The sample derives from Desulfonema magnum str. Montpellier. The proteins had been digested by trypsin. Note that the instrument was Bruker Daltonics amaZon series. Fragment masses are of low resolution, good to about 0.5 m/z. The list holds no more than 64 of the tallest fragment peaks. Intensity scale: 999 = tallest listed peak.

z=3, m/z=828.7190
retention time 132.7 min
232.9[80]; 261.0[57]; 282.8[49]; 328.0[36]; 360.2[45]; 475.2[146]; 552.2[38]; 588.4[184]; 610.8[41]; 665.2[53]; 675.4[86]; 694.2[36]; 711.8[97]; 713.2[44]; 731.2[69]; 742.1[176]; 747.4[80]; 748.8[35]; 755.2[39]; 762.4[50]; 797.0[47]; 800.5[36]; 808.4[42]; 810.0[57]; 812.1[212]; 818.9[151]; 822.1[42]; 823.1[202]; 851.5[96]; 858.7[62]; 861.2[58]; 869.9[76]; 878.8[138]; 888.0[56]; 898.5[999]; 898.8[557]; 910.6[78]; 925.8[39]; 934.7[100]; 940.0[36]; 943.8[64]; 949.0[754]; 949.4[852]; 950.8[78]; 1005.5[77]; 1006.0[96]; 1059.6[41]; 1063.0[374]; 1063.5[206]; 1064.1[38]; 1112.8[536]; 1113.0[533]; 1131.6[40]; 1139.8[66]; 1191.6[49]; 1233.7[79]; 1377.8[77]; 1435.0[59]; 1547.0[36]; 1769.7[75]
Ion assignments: 898.5 y(16)^2 | 949.0 y(17)^2 | 1112.8 y(20)^2 | 1063.0 y(19)^2 or b(19)^2 | 812.1 y(14)^2 | 823.1 precursor-H2O^3 | 588.4 b(5) | 742.1 y(20)^3 | 475.2 b(4) | 934.7 b(16)^2 | 747.4 b(13)-H2O^2 | 1005.5 y(18)^2 | 869.9 y(15)^2 | 731.2 y(13)^2 | 858.7 y(8) | 940.0 y(17)-H2O^2
Match: LFVDITGDYDQDEDKLSIGNVK (99%)
Species: Desulfonema magnum
Neutral mass: 2483.135 Da
Order taken from the database: L1-F2, V3-D4, D10-D14, K15-L16, S17-K22